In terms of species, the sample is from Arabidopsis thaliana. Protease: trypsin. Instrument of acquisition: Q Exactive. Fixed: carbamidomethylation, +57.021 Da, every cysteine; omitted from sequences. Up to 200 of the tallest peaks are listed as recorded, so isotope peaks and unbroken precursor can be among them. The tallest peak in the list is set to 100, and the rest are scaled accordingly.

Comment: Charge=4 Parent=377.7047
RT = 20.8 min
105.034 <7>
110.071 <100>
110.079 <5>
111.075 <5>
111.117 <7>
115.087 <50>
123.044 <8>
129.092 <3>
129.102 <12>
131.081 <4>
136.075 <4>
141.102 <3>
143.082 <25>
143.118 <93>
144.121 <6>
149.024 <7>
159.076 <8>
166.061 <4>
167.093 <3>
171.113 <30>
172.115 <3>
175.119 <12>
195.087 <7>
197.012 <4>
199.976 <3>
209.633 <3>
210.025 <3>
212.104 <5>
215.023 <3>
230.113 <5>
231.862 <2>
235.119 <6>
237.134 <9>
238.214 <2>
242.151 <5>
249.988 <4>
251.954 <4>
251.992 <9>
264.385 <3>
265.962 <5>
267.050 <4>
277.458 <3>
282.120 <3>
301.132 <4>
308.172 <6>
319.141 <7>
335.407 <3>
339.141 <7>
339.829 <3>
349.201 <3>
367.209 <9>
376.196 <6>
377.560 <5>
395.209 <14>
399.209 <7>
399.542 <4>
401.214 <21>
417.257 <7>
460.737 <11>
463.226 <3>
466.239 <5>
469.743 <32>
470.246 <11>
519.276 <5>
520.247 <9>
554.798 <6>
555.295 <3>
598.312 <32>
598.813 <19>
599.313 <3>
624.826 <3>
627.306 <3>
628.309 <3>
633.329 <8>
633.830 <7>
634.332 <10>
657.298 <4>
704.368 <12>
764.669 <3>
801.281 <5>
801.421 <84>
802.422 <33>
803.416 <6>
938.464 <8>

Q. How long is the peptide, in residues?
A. Residues: 16.

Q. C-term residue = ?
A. R = arginine.

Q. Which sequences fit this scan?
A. {"AVAASAVHPASEGGKR": "high, 99%"}

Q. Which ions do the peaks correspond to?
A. {"110.071": "Imm-H", "143.118": "a2+", "801.421": "y8+", "115.087": "int(AA-CO)", "802.422": "y8+ 13C", "469.743": "y9++", "598.312": "y12++", "171.113": "b2+", "143.082": "int(AA)", "401.214": "y8++", "598.813": "y12++ 13C", "175.119": "y1+", "704.368": "y7+", "460.737": "y9-H2O++", "470.246": "y9++ 13C", "237.134": "int(VH)", "633.329": "y6+", "159.076": "int(AS)", "417.257": "y4+", "399.209": "y12+++", "144.121": "a2+ 13C", "554.798": "y11++", "308.172": "int(AVH)", "235.119": "int(HP)", "230.113": "int(AAS)", "242.151": "b3+", "519.276": "y10++", "212.104": "int(AAS-H2O)", "111.075": "Imm-H 13C", "131.081": "int(AS-CO)", "399.542": "y12+++ 13C", "172.115": "b2+ 13C", "599.313": "y12++ 13C2", "624.826": "y13-H2O++", "555.295": "y11++ 13C"}

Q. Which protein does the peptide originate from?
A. Dihydrolipoyllysine-residue acetyltransferase component 5 of pyruvate dehydrogenase complex, chloroplastic (EMB3003, Q9C8P0), residues 167 to 182 (other genes whose proteins hold it: 2).

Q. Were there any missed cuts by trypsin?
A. It contains 1, located after K15.